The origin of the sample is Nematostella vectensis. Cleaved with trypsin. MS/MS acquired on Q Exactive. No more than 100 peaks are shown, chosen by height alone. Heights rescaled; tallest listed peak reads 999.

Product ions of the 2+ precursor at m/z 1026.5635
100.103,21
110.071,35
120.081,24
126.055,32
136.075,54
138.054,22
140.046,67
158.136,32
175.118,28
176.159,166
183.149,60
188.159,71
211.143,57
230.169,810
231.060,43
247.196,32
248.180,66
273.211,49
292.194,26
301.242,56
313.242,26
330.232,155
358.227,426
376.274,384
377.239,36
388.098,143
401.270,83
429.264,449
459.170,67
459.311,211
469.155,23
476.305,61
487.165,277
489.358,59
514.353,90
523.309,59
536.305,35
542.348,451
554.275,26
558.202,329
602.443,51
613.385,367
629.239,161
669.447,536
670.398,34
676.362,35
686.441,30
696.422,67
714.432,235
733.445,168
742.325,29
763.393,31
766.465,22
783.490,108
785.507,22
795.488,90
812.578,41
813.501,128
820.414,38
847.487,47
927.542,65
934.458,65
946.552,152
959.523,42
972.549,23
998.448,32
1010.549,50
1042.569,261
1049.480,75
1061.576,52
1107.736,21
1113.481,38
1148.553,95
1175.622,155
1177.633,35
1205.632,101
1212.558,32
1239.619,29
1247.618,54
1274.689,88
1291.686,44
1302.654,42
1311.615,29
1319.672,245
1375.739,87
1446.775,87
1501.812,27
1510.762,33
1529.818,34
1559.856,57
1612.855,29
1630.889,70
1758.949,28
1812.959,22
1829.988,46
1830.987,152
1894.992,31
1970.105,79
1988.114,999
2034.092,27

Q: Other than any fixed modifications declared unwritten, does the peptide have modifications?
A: Yes. Reportable: a TMT 6/10/11-plex tag on the N-terminus, oxidation on M13 and a TMT 6/10/11-plex tag on K14.

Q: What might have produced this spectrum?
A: (tmt)-QALATVNDYNPLM(ox)K(tmt)
Estimated probability: 99%

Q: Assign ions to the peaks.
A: 230.169 whole tag | 669.447 y4-CH4SO | 542.348 b3 | 429.264 b2 | 358.227 b1 | 376.274 y1 | 613.385 b4 | 1042.569 b8 | 1319.672 b10 | 714.432 b5 | 459.311 y2-CH4SO | 733.445 y4 | 1175.622 y8-CH4SO | 330.232 a1 | 946.552 y6-CH4SO | 813.501 b6 | 783.490 y5-CH4SO | 1205.632 b9 | 514.353 a3 | 795.488 b6-H2O | 1274.689 y9-CH4SO | 1375.739 y10-CH4SO | 1446.775 y11-CH4SO | 401.270 a2 | 1630.889 y13-CH4SO | 696.422 b5-H2O | 927.542 b7 | 523.309 y2 | 1559.856 y12-CH4SO | 136.075 immonium Y | 1061.576 y7-CH4SO | 1010.549 y6 | 847.487 y5 | 1291.686 a10 | 1302.654 b10-NH3 | 1177.633 a9 | 1529.818 b12 | 1510.762 y11 | 686.441 a5 | 1239.619 y8 | 1612.855 b13-CH4SO | 1501.812 a12 | 785.507 a6

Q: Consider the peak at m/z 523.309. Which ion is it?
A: m/z 523.309 is y2: the last 2 residues (MK), charge 1+.

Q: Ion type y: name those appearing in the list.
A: y1, y2, y4, y5, y6, y8 and y11.

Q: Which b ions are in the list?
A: b1, b2, b3, b4, b5, b6, b7, b8, b9, b10 and b12.